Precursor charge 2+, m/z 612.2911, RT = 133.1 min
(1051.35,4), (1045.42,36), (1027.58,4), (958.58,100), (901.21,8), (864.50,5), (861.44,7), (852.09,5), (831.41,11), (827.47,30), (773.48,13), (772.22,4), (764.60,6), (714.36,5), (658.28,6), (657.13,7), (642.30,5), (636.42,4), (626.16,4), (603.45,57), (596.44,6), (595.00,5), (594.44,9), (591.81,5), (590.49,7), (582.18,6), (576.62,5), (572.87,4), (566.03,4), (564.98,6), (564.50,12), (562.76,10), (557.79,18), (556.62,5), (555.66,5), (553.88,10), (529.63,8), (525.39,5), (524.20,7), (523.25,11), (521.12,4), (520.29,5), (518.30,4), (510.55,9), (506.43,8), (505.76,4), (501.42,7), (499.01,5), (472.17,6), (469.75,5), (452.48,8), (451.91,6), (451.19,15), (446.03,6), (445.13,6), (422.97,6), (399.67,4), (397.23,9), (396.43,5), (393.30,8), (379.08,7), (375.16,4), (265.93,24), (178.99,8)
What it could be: {"(+304.21)-FDFLMSC(+57.02)": 0.99}
Mods: a TMTpro tag on the N-terminus and carbamidomethylation on C7; Chemical formula: C49[13C]7H83N9[15N]2O15S2; Error: -0.9 ppm; Intensity explained: 45%; Cleavage: one end was not made by the enzyme; Stretches of unproven order: D2-F3
Peak assignments: 178.99 (y1), 265.93 (y2), 397.23 (y3), 772.22 (y6), 452.48 (b1), 714.36 (b3), 827.47 (b4), 958.58 (b5), 1045.42 (b6), 379.08 (y3-H2O), 1027.58 (b6-H2O), 603.45 (precursor-H2O^2+)

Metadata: Organism of origin: Mus musculus. Sample details: material: retina; mixed conditions: nine mouse strains at 4, 12 and 18 months, both sexes, plus pooled carrier channel. The proteins underwent trypsin digestion. Run on Orbitrap Eclipse, fragmented with CID. Fragment masses are of low resolution, good to about 0.5 m/z.